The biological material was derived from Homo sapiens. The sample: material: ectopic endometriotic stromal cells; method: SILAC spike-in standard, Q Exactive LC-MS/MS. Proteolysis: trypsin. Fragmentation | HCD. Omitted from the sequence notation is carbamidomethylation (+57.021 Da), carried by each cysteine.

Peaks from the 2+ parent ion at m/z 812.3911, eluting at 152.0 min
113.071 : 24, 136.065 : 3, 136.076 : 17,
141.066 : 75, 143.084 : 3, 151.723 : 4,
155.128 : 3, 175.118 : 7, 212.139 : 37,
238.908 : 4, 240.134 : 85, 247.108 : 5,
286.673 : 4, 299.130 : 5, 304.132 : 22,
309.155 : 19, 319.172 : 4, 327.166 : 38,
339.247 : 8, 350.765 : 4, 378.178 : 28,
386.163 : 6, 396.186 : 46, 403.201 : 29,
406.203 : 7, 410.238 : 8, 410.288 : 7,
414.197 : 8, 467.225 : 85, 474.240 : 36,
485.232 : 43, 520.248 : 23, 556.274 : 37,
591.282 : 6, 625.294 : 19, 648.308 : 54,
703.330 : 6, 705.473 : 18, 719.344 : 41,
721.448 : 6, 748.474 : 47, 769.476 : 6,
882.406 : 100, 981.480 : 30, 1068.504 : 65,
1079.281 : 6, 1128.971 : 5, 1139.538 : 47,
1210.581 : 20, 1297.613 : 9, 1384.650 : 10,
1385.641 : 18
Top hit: [+43.0058]-PVSSAASVYAGAGGSGSR, 0.99
Chemical formula: C66H106N22O26
Theoretical neutral mass: 1622.7649 Da
Mass error: +1.7 ppm
Bonds covered: 15 of 17
Precursor neutral mass: 1622.768 Da
Labelled peaks:
113.071 : 24 = a1, 136.065 : 3 = ?, 136.076 : 17 = imm. Y,
141.066 : 75 = b1, 143.084 : 3 = ?, 151.723 : 4 = ?,
155.128 : 3 = ?, 175.118 : 7 = y1, 212.139 : 37 = a2,
238.908 : 4 = ?, 240.134 : 85 = b2, 247.108 : 5 = ?,
286.673 : 4 = ?, 299.130 : 5 = ?, 304.132 : 22 = ?,
309.155 : 19 = b3-18, 319.172 : 4 = y3, 327.166 : 38 = b3,
339.247 : 8 = ?, 350.765 : 4 = ?, 378.178 : 28 = ?,
386.163 : 6 = ?, 396.186 : 46 = b4-18, 403.201 : 29 = ?,
406.203 : 7 = y4, 410.238 : 8 = ?, 410.288 : 7 = ?,
414.197 : 8 = b4, 467.225 : 85 = b5-18, 474.240 : 36 = ?,
485.232 : 43 = b5, 520.248 : 23 = y6, 556.274 : 37 = b6,
591.282 : 6 = y7, 625.294 : 19 = b7-18, 648.308 : 54 = y8,
703.330 : 6 = ?, 705.473 : 18 = ?, 719.344 : 41 = y9,
721.448 : 6 = ?, 748.474 : 47 = ?, 769.476 : 6 = ?,
882.406 : 100 = y10, 981.480 : 30 = y11, 1068.504 : 65 = y12,
1079.281 : 6 = ?, 1128.971 : 5 = ?, 1139.538 : 47 = y13,
1210.581 : 20 = y14, 1297.613 : 9 = y15, 1384.650 : 10 = y16,
1385.641 : 18 = ?